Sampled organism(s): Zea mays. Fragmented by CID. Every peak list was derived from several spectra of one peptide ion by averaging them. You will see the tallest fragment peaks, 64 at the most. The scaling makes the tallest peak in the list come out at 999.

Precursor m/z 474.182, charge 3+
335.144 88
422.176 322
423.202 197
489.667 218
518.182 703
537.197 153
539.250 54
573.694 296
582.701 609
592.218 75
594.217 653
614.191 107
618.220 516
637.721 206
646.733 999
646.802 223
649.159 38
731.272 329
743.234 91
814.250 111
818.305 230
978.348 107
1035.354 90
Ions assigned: y2 335.144 | y3 422.176 | y8²⁺ 489.667 | y9²⁺ 518.182 | y4 537.197 | y10-H2O²⁺ 573.694 | y10²⁺ 582.701 | y5 594.217 | y11²⁺ 618.220 | y12-H2O²⁺ 637.721 | y12²⁺ 646.733 | y6 731.272 | y7 818.305 | y8 978.348 | y9 1035.354
Suggested sequence: GAGAEGC(cam)SHGDSC(cam)R (99%)
Modified residues: carbamidomethylation on C7 and carbamidomethylation on C13 | Matched intensity: 86% | Backbone bonds with an ion: 11 of 13